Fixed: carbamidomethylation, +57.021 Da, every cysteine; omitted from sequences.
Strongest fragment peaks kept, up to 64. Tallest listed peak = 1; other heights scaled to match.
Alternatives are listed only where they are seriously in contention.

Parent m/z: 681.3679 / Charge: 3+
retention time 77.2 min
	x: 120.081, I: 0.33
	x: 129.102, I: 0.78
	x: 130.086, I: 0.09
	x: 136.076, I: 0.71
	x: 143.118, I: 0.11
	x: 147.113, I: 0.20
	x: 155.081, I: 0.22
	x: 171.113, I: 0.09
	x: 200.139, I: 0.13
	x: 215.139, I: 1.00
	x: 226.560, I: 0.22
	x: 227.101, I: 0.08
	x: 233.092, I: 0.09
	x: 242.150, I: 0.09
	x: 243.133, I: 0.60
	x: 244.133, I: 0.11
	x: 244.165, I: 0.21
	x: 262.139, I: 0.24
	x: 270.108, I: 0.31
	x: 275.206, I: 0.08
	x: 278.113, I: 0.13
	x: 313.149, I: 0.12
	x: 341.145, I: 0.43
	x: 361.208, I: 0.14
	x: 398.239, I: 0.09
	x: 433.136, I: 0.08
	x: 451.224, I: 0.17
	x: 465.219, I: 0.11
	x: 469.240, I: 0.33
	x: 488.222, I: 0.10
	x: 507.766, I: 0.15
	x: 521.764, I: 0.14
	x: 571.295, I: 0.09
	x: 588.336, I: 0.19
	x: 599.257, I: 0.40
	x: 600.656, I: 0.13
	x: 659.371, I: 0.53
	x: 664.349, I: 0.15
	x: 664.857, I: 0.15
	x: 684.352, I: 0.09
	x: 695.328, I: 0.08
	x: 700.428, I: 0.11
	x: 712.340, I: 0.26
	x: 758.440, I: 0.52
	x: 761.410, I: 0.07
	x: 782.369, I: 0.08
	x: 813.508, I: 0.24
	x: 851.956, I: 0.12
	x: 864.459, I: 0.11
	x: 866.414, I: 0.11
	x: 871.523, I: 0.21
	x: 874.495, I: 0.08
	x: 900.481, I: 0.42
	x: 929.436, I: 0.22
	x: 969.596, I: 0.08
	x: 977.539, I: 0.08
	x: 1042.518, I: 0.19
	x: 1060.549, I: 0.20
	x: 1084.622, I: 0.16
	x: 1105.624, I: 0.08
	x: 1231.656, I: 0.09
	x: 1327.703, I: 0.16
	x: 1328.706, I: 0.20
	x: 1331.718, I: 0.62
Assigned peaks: {"y(1)+ +K": 147.11, "y(2)+ +D": 262.14, "y(3)+ +V": 361.21, "y(5)+ +NL": 588.34, "y(6)+ +A": 659.37, "y(7)+ +V": 758.44, "y(8)+ +L": 871.52, "y(10)+ +SF": 1105.62, "y(12)+ +PE": 1331.72, "y(16)++": 851.96, "y(17)++ +P": 900.48, "y(17)+++": 600.66, "b(2)+ +IE": 243.13, "y(1)-H2O+": 129.10, "y(1)-NH3+": 130.09, "a(2)+": 215.14, "VA-CO internal": 143.12, "PG internal": 155.08, "VA internal": 171.11, "AK internal": 200.14, "EP internal": 227.10, "PGD internal": 270.11, "PGDA internal": 341.15, "LVAN internal": 398.24, "PGDAK internal": 469.24, "imm. F": 120.08}
Sequence: IEPGDAKPESFLVANLVDK 0.99
PTMs: none; Precursor mass error: +4.3 ppm; Explained intensity: 57%; Cleavages seen: 11 of 18; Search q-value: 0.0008; From protein: Beta-glucosidase (Ferpe_0040, H9U9K9); Residues: 226-244; Organism: Fervidobacterium pennivorans; Observed mass: 2041.082 Da
Further peaks fit a co-eluting peptide: HFDAQIPGIGELEELDKK [z=3] - y(2)+ 275.21, b(5)+ 599.26, b(6)+ 712.34, b(8)+ 866.41, y(9)+ 1060.55, y(12)+ 1327.70

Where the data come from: The sample was prepared from Fervidobacterium pennivorans DSM 9078. The sample: strain: DSM 9078; genome: CP003260. Digestion of the proteins employed trypsin. For these measurements the instrument was Orbitrap Exploris 480.